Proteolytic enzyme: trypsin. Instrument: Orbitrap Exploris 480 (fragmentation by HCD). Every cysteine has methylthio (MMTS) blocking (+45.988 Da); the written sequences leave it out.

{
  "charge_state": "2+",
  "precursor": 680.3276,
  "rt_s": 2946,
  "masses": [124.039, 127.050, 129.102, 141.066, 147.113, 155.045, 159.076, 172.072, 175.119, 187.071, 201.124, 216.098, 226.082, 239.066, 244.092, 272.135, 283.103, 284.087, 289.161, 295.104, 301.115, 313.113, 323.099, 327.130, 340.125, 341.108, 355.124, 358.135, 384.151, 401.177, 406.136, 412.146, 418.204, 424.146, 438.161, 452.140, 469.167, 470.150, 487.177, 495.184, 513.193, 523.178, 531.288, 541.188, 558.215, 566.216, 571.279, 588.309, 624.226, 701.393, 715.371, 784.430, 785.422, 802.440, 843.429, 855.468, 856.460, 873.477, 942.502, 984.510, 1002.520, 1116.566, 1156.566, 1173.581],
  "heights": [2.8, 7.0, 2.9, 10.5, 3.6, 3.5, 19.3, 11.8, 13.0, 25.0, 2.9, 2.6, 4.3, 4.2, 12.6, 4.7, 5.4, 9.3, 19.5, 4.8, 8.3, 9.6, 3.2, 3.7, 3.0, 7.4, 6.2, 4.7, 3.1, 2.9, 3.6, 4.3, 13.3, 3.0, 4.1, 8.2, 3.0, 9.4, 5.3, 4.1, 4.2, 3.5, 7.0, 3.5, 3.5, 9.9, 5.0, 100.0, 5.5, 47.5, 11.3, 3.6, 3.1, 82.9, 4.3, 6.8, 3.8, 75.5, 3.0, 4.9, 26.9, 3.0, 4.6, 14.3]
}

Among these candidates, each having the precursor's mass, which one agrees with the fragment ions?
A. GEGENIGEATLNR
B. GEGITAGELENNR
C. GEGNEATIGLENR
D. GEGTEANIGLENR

Candidate C: GEGNEATIGLENR. b and y ions matched: 8 for A, 6 for B, 16 for C and 10 for D.

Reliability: 99%
What each peak is: 175.119 = y1, 289.161 = y2, 418.204 = y3, 531.288 = y4, 588.309 = y5, 701.393 = y6, 802.440 = y7, 873.477 = y8, 1002.520 = y9, 1116.566 = y10, 1173.581 = y11, 187.071 = b2, 244.092 = b3, 358.135 = b4, 487.177 = b5, 558.215 = b6, 272.135 = y2-NH3, 401.177 = y3-NH3, 571.279 = y5-NH3, 784.430 = y7-H2O, 855.468 = y8-H2O, 984.510 = y9-H2O, 1156.566 = y11-NH3, 226.082 = b3-H2O, 340.125 = b4-H2O, 341.108 = b4-NH3, 469.167 = b5-H2O, 470.150 = b5-NH3, 541.188 = b6-NH3, 159.076 = a2, 216.098 = a3, 172.072 = internal GN, 283.103 = internal EGN-H2O, 301.115 = internal EGN